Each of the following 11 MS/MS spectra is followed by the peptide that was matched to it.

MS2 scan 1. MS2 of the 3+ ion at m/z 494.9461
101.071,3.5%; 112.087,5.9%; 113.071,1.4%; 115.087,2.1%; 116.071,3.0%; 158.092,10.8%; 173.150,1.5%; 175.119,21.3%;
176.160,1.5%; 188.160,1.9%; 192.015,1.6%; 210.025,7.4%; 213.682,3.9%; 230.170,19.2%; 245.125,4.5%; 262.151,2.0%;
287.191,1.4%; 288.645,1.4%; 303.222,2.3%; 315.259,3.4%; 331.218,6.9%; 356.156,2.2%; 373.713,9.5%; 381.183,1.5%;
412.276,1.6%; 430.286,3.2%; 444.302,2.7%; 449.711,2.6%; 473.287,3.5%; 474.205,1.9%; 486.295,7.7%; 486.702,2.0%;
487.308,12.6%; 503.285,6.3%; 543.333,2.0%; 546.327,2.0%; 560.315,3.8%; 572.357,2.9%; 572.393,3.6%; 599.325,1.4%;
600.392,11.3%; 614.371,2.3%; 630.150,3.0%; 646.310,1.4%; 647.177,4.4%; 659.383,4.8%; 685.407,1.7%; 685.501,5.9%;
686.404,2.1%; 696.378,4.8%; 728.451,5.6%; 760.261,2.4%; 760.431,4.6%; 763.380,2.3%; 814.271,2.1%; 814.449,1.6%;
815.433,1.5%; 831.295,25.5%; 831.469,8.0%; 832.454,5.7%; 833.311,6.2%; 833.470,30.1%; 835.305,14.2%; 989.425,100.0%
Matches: {"(tmt)-TLQNTPSLHSR": 0.90}
Modifications: a TMT 6/10/11-plex tag on the N-terminus
Elemental formula: C60[13C]4H108N19[15N]O20
Matched intensity: 21%
Bond coverage: 8 of 10
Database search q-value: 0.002
Taxon: Homo sapiens
Neutral mass: 1481.816 Da
Peak assignments: {"immonium Q": 101.071, "immonium R-NH3": 112.087, "y1-NH3": 158.092, "y1": 175.119, "intact tag": 230.170, "y2-NH3": 245.125, "y2": 262.151, "a1": 303.222, "b1": 331.218, "b2": 444.302, "b3": 572.357, "y5": 599.325, "b4": 686.404, "y6": 696.378}

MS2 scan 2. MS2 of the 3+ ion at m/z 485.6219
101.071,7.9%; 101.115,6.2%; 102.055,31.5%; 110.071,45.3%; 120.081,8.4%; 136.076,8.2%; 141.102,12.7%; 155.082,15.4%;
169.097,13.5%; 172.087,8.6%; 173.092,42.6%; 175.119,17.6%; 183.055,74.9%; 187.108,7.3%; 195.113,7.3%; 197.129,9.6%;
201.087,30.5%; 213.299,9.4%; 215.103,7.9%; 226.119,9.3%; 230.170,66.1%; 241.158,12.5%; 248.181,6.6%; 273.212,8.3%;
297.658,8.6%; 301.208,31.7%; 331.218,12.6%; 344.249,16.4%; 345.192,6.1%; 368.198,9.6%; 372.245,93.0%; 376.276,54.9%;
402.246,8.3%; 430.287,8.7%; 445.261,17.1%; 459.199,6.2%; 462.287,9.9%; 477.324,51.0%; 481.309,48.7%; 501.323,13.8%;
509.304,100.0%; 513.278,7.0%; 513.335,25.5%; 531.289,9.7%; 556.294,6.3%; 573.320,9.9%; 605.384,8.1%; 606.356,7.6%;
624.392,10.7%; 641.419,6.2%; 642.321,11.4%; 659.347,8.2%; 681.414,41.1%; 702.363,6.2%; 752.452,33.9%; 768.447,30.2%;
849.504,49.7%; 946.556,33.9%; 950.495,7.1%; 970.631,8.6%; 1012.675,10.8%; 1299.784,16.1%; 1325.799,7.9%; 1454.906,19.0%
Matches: {"(tmt)-AAHPPAGFTK(tmt)": 0.99}
Modifications: a TMT 6/10/11-plex tag on the N-terminus and a TMT 6/10/11-plex tag on K10
Elemental formula: C62[13C]8H109N15[15N]2O16
Matched intensity: 56%
Bond coverage: 9 of 9
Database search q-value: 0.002
Taxon: Homo sapiens
Neutral mass: 1453.844 Da
Peak assignments: {"immonium H": 110.071, "immonium F": 120.081, "int. PA-CO": 141.102, "int. PA": 169.097, "int. PP": 195.113, "int. PAG": 226.119, "intact tag": 230.170, "a1": 273.212, "b1": 301.208, "a2": 344.249, "b2": 372.245, "y1": 376.276, "y2": 477.324, "a3": 481.309, "b3": 509.304, "b9-H2O++": 531.289, "b4": 606.356, "y3": 624.392, "y4": 681.414, "y5": 752.452, "y6": 849.504, "y7": 946.556}

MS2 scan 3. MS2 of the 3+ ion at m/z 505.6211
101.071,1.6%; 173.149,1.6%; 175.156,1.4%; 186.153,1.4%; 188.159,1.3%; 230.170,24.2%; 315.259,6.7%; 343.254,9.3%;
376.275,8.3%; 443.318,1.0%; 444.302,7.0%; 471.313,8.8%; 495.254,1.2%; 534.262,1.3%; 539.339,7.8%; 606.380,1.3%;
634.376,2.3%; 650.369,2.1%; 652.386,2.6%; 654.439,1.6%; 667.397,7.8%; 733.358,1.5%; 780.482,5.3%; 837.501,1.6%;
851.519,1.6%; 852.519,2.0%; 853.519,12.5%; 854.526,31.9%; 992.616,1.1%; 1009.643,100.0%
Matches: {"(tmt)-TLPIQAQSQGSR": 0.90}
Modifications: a TMT 6/10/11-plex tag on the N-terminus
Elemental formula: C61[13C]4H112N19[15N]O21
Matched intensity: 14%
Bond coverage: 4 of 11
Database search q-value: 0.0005
Taxon: Homo sapiens
Neutral mass: 1513.841 Da
Peak assignments: {"immonium Q": 101.071, "intact tag": 230.170, "b2": 444.302, "y5": 534.262, "b4": 654.439, "y7": 733.358}

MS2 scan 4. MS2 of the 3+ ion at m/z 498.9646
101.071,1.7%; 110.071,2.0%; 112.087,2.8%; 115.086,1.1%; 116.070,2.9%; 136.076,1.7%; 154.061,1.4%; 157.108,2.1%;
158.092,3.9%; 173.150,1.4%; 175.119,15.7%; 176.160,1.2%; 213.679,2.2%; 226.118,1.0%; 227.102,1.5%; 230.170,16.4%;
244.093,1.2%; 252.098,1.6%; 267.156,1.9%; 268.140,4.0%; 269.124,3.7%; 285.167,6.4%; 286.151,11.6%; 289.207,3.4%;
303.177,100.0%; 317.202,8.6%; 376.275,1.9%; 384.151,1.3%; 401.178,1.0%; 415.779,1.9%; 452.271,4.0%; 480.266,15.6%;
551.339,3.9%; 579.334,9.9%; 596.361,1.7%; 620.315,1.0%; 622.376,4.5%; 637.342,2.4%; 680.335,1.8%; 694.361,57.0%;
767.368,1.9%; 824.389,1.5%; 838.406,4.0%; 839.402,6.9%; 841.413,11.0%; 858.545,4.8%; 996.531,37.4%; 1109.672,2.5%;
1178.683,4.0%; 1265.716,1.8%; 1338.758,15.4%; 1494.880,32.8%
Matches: {"(tmt)-SPSK(tmt)PPGPNR": 0.90}
Modifications: a TMT 6/10/11-plex tag on the N-terminus and a TMT 6/10/11-plex tag on K4
Elemental formula: C60[13C]8H113N17[15N]2O18
Matched intensity: 23%
Bond coverage: 4 of 9
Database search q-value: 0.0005
Taxon: Homo sapiens
Neutral mass: 1493.872 Da
Peak assignments: {"immonium R-NH3": 112.087, "y1-H2O": 157.108, "y1-NH3": 158.092, "y1": 175.119, "intact tag": 230.170, "a1": 289.207, "b1": 317.202, "y6-NH3": 620.315, "y6": 637.342, "b4": 858.545, "b7": 1109.672, "y9": 1178.683, "precursor": 1494.880}

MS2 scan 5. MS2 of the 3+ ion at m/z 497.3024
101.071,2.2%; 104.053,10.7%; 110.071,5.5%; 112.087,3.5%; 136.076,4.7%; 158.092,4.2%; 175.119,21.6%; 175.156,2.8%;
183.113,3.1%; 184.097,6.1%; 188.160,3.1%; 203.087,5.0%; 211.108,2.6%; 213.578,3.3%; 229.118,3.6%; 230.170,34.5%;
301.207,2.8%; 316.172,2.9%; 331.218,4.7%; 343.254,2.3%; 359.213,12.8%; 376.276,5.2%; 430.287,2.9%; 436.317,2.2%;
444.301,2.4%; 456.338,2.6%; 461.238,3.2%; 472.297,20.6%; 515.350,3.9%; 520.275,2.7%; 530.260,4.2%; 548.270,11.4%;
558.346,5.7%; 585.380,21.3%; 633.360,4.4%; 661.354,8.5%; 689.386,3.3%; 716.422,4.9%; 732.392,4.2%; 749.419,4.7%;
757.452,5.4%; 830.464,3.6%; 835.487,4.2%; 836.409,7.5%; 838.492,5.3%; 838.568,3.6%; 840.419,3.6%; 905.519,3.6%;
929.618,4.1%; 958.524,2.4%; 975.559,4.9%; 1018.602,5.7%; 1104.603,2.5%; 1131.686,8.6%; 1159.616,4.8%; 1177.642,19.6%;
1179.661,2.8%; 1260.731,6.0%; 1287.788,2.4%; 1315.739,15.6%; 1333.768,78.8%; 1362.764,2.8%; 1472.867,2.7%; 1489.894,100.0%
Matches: {"(tmt)-ELLMNQK(tmt)R": 0.99}
Modifications: a TMT 6/10/11-plex tag on the N-terminus and a TMT 6/10/11-plex tag on K7
Elemental formula: C59[13C]8H118N16[15N]2O17S
Matched intensity: 49%
Bond coverage: 7 of 7
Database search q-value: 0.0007
Taxon: Homo sapiens
Neutral mass: 1488.885 Da
Peak assignments: {"immonium Q": 101.071, "immonium M": 104.053, "immonium R-NH3": 112.087, "y1-NH3": 158.092, "y1": 175.119, "intact tag": 230.170, "a1": 331.218, "b1": 359.213, "a2": 444.301, "b2": 472.297, "y2-NH3": 515.350, "b3": 585.380, "b4": 716.422, "y4-NH3": 757.452, "b5": 830.464, "y5": 905.519, "b6": 958.524, "y6": 1018.602, "y7": 1131.686, "precursor": 1489.894}

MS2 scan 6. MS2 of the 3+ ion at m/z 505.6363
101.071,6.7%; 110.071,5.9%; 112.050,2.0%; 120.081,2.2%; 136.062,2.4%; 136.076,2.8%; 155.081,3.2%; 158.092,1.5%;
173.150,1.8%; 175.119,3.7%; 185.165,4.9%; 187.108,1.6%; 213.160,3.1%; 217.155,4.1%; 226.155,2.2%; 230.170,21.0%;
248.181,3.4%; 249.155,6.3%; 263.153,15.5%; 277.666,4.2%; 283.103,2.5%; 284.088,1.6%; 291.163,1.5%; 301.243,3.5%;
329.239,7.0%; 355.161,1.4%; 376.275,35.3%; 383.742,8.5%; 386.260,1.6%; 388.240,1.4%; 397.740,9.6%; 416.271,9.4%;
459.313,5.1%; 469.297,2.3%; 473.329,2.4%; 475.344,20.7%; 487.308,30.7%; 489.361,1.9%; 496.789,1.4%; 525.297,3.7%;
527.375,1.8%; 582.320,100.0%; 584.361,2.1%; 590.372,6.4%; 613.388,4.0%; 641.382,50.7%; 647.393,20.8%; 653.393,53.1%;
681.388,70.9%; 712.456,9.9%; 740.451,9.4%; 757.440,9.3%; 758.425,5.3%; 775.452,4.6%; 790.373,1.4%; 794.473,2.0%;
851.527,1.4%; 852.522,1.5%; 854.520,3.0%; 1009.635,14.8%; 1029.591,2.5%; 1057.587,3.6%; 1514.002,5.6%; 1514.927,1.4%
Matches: {"(tmt)-VSAPGVQGDVK(tmt)": 0.99}
Modifications: a TMT 6/10/11-plex tag on the N-terminus and a TMT 6/10/11-plex tag on K11
Elemental formula: C61[13C]8H117N15[15N]2O20
Matched intensity: 42%
Bond coverage: 10 of 10
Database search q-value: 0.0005
Taxon: Homo sapiens
Neutral mass: 1513.887 Da
Peak assignments: {"immonium Q": 101.071, "intact tag": 230.170, "a1": 301.243, "b1": 329.239, "y1": 376.275, "b2": 416.271, "a3": 459.313, "b3-H2O": 469.297, "y2": 475.344, "b3": 487.308, "b4": 584.361, "y3": 590.372, "a5": 613.388, "b5": 641.382, "y4": 647.393, "a6": 712.456, "b6": 740.451, "y5-H2O": 757.440, "y5-NH3": 758.425, "y5": 775.452}

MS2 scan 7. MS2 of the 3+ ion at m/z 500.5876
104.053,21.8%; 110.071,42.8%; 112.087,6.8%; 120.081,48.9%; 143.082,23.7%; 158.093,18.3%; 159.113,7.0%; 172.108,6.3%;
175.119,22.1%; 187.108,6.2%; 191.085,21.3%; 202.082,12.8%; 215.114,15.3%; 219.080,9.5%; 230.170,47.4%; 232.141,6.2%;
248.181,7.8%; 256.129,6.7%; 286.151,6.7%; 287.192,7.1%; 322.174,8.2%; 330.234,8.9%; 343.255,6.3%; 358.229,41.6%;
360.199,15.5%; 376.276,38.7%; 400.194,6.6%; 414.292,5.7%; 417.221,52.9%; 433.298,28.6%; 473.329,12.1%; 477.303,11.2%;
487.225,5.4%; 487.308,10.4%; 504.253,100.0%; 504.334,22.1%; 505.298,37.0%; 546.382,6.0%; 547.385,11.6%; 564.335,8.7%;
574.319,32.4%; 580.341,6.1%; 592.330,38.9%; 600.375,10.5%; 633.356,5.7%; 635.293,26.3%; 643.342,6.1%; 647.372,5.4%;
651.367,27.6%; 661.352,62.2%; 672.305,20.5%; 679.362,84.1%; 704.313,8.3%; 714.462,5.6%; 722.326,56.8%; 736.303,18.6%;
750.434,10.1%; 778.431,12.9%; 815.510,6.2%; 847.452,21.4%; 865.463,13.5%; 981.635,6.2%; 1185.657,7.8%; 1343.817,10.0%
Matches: {"(tmt)-GAFSSVSMSGGAGR": 0.99}
Modifications: a TMT 6/10/11-plex tag on the N-terminus
Elemental formula: C59[13C]4H103N18[15N]O21S
Matched intensity: 73%
Bond coverage: 12 of 13
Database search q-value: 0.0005
Taxon: Homo sapiens
Neutral mass: 1498.741 Da
Peak assignments: {"immonium M": 104.053, "immonium R-NH3": 112.087, "immonium F": 120.081, "y1-NH3": 158.093, "int. SV-CO": 159.113, "y1": 175.119, "int. SV": 187.108, "int. SM-CO": 191.085, "int. SGG": 202.082, "y2-NH3": 215.114, "int. SM": 219.080, "intact tag": 230.170, "y2": 232.141, "y3-NH3": 286.151, "b1": 287.192, "a2": 330.234, "b2": 358.229, "y4": 360.199, "y5-NH3": 400.194, "y5": 417.221, "a3": 477.303, "y6-NH3": 487.225, "y6": 504.253, "b3": 505.298, "a4": 564.335, "b4-H2O": 574.319, "b4": 592.330, "y7": 635.293, "a5": 651.367, "b5-H2O": 661.352, "b5": 679.362, "y8-H2O": 704.313, "y8": 722.326, "a6": 750.434, "b6": 778.431, "b7-H2O": 847.452, "b7": 865.463}

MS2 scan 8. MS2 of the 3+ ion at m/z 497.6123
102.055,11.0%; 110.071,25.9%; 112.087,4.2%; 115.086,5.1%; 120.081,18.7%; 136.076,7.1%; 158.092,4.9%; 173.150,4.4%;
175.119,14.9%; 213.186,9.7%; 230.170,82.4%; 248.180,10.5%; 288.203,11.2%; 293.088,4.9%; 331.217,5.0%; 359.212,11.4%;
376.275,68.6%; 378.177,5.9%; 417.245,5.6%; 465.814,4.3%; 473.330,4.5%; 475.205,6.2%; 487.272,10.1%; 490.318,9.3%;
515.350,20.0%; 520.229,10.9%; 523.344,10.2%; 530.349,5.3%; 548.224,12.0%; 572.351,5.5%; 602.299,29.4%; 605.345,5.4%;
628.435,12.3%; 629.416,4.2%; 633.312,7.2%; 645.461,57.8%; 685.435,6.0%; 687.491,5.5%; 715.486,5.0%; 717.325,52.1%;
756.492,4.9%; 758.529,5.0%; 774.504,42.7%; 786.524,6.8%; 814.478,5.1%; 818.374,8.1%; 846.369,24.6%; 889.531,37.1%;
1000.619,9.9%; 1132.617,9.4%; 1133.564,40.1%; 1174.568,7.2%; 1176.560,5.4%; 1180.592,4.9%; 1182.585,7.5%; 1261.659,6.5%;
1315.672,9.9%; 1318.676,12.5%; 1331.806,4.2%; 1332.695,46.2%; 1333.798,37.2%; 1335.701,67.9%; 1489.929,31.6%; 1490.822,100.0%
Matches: {"(tmt)-EQDDELRK(tmt)": 0.99}
Modifications: a TMT 6/10/11-plex tag on the N-terminus and a TMT 6/10/11-plex tag on K8
Elemental formula: C57[13C]8H109N15[15N]2O22
Matched intensity: 52%
Bond coverage: 6 of 7
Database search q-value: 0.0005
Taxon: Homo sapiens
Neutral mass: 1489.815 Da
Peak assignments: {"immonium E": 102.055, "immonium R-NH3": 112.087, "intact tag": 230.170, "a1": 331.217, "b1": 359.212, "y1": 376.275, "b2": 487.272, "y2-NH3": 515.350, "b3": 602.299, "y3-NH3": 628.435, "y3": 645.461, "b4": 717.325, "y4-H2O": 756.492, "y4": 774.504, "a5": 818.374, "b5": 846.369, "y5": 889.531, "y7": 1132.617, "precursor": 1490.822}

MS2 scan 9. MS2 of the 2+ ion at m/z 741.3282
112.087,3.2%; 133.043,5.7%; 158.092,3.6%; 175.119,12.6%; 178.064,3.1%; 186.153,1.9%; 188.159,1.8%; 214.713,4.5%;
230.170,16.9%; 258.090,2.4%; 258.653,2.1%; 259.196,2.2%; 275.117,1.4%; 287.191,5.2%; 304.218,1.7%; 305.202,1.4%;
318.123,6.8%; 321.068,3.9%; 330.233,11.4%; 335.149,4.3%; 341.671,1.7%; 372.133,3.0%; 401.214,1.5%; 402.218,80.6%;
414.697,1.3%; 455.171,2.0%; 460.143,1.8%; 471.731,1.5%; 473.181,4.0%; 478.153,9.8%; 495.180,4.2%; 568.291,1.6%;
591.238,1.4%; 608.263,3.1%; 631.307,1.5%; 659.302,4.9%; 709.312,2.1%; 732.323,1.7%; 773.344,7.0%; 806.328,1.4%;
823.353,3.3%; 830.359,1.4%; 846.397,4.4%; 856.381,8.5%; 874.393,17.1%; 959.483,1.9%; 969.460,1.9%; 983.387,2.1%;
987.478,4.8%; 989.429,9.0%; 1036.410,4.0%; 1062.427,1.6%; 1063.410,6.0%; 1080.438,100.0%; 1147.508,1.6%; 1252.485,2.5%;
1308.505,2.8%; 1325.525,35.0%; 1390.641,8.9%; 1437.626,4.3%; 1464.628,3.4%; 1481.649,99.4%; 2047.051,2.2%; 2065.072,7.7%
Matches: {"(tmt)-GDPC(cam)NTIC(cam)C(cam)R": 0.99}
Modifications: a TMT 6/10/11-plex tag on the N-terminus, carbamidomethylation on C4, carbamidomethylation on C8 and carbamidomethylation on C9
Elemental formula: C54[13C]4H97N18[15N]O20S3
Matched intensity: 78%
Bond coverage: 9 of 9
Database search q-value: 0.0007
Taxon: Homo sapiens
Neutral mass: 1480.642 Da
Peak assignments: {"immonium R-NH3": 112.087, "immonium C(cam)": 133.043, "y1-NH3": 158.092, "y1": 175.119, "intact tag": 230.170, "int. PC(cam)": 258.090, "a1": 259.196, "b1": 287.191, "y2-NH3": 318.123, "int. C(cam)C(cam)": 321.068, "y2": 335.149, "int. PC(cam)N": 372.133, "b2": 402.218, "int. PC(cam)NT": 473.181, "y3-NH3": 478.153, "y3": 495.180, "y4-NH3": 591.238, "y4": 608.263, "a4": 631.307, "b4": 659.302, "y5": 709.312, "precursor-H2O++": 732.323, "b5": 773.344, "y6-NH3": 806.328, "y6": 823.353, "a6": 846.397, "b6-H2O": 856.381, "b6": 874.393, "a7": 959.483, "b7-H2O": 969.460, "y7": 983.387, "b7": 987.478, "y8-H2O": 1062.427, "y8-NH3": 1063.410, "y8": 1080.438, "b8": 1147.508, "precursor": 1481.649}

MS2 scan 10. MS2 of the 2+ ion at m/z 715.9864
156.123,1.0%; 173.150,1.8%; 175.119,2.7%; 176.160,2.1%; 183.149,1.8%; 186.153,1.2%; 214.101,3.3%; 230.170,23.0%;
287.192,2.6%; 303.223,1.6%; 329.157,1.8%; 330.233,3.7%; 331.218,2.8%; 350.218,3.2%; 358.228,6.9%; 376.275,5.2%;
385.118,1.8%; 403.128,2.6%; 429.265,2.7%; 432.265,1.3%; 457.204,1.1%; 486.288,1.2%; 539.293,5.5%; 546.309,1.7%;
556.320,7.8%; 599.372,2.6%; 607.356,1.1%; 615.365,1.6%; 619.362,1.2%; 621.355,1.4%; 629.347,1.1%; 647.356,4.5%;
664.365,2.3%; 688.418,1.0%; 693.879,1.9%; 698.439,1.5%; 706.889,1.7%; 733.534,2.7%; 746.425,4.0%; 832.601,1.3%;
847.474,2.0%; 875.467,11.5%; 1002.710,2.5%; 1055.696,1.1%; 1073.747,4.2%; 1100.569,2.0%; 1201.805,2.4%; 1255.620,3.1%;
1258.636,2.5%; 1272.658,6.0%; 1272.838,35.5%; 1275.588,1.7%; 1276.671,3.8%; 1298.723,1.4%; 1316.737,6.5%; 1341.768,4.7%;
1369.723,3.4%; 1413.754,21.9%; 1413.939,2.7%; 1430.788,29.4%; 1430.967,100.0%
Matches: {"(tmt)-QAGLVK(tmt)K(tmt)": 0.90}
Modifications: a TMT 6/10/11-plex tag on the N-terminus, a TMT 6/10/11-plex tag on K6 and a TMT 6/10/11-plex tag on K7
Elemental formula: C57[13C]12H122N13[15N]3O15
Matched intensity: 43%
Bond coverage: 6 of 6
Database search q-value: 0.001
Neutral mass: 1429.958 Da
Peak assignments: {"intact tag": 230.170, "a1": 330.233, "b1": 358.228, "y1": 376.275, "b2": 429.265, "b3": 486.288, "b4": 599.372, "b5": 698.439, "y2": 733.534, "y3": 832.601, "y5": 1002.710, "b6": 1055.696, "y6": 1073.747, "precursor": 1430.967}

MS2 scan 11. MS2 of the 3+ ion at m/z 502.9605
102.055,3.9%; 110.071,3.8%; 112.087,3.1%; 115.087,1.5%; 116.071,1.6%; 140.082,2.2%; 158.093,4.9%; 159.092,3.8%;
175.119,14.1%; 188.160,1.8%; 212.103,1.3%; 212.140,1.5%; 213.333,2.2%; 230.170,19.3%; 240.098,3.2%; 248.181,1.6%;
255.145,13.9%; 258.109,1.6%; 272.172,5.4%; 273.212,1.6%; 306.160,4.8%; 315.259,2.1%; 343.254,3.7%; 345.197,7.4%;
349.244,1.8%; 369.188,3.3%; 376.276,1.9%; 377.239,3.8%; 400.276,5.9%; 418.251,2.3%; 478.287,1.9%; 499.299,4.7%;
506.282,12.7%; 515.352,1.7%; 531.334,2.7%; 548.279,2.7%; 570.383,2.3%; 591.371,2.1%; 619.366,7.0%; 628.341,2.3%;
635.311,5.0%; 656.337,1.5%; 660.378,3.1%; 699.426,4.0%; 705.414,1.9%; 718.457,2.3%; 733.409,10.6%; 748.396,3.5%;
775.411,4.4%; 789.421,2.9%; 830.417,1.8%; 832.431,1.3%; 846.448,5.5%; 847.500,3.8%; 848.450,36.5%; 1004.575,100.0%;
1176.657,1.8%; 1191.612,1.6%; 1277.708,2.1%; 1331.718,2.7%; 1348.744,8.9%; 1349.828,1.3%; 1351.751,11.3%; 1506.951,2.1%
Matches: {"(tmt)-TSLEEWK(tmt)R": 0.90}
Modifications: a TMT 6/10/11-plex tag on the N-terminus and a TMT 6/10/11-plex tag on K7
Elemental formula: C62[13C]8H113N15[15N]2O19
Matched intensity: 18%
Bond coverage: 6 of 7
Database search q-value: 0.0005
Taxon: Homo sapiens
Neutral mass: 1505.860 Da
Peak assignments: {"immonium E": 102.055, "immonium R-NH3": 112.087, "y1-NH3": 158.093, "immonium W": 159.092, "y1": 175.119, "intact tag": 230.170, "b2": 418.251, "y2-NH3": 515.352, "b3": 531.334, "b4": 660.378, "y3": 718.457, "b5": 789.421, "y4": 847.500, "y7": 1176.657}

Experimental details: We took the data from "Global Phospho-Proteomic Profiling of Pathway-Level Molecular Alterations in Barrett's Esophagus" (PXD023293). The sample was prepared from Homo sapiens. Digest: trypsin. What were the spectra measured on? Q Exactive HF-X. The peak lists were processed by MaxQuant, which moves fragments of known charge to their 1+ m/z.